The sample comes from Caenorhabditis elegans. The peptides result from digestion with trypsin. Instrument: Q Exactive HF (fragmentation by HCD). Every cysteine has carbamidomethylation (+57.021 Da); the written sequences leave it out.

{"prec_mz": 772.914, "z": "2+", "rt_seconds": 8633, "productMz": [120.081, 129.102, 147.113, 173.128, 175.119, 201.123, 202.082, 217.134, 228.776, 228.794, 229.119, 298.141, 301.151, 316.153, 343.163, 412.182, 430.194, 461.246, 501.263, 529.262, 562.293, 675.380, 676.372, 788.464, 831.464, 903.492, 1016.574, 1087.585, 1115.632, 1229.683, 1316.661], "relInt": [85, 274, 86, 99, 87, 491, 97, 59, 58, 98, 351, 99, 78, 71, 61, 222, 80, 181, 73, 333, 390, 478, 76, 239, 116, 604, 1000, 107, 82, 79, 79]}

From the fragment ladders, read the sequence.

The precursor ion at m/z 772.914 carries charge 2+, so its neutral mass is 1543.813 Da.

y ladder as read from the C-terminus, with water plus a proton (19.018) as the base:
y1 175.119: +156.101 = R
y? 461.246: +286.127 = an open gap
y? 562.293: +101.047 = T
y? 675.380: +113.087 = L/I
y? 788.464: +113.084 = L/I
y? 903.492: +115.028 = D
y? 1016.574: +113.082 = L/I
y? 1115.632: +99.058 = V
y? 1229.683: +114.051 = N
From the last y ion to the whole peptide (MH+): 315.14 = a gap that may be E + W (this step gives no order)

For the b series, read from the N-terminus and start from a proton (1.007):
b2 229.119: +228.112 = a gap that may be D + L/I, or E + V, or M + P (this step gives no order)
b3 316.153: +87.034 = S
b4 430.194: +114.041 = N
b5 529.262: +99.068 = V

Reading, N- to C-terminus: <228.112>SNVLDLLT<286.127>R (unresolved stretches are given as masses). Mass does not tell L from I, so L stands for either.

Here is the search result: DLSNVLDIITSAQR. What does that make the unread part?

Gap 228.112 -> DL (228.111)
Gap 286.127 -> SAQ (286.128)
Peptide mass: 1543.821 Da (calculated).

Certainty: 99%
Peaks accounted for: 175.119 y1; 201.123 a2; 202.082 int SN; 229.119 b2; 298.141 b3-H2O; 301.151 int SNV; 316.153 b3; 412.182 b4-H2O; 430.194 b4; 461.246 y4; 501.263 a5; 529.262 b5; 562.293 y5; 675.380 y6; 788.464 y7; 903.492 y8; 1016.574 y9; 1115.632 y10; 1229.683 y11